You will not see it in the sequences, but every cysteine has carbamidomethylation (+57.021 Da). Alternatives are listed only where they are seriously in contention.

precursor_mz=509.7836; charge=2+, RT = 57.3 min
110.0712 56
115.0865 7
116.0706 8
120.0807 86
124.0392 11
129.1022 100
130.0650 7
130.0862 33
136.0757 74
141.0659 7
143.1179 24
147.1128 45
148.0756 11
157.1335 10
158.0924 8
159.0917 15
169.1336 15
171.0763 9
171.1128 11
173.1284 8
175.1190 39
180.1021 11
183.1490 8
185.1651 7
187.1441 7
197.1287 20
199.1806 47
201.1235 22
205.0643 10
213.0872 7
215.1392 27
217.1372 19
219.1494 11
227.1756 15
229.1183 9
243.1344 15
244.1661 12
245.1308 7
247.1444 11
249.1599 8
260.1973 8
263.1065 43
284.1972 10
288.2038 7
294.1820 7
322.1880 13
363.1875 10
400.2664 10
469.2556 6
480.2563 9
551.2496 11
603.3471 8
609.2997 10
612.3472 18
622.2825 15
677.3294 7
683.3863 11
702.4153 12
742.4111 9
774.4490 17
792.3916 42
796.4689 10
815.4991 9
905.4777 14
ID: ILGLAGMSEK
Posterior probability: 0.99
Close rivals: none found
Chemical formula: C44H79N11O14S; Precursor mass error: -0.2 ppm; Explained intensity: 29%; Cleavages seen: 7 of 9; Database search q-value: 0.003; Measured neutral mass: 1017.553 Da; Order not fixed by the main ion series: G6-M7, S8-E9
Identified fragments: 129.1022 y1-H2O | 130.0862 y1-NH3 | 147.1128 y1 | 199.1806 a2 | 227.1756 b2 | 284.1972 b3 | 363.1875 y3 | 551.2496 y5 | 622.2825 y6 | 792.3916 y8 | 905.4777 y9

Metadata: The digesting enzyme was trypsin. Instrument: Orbitrap Exploris 480, HCD.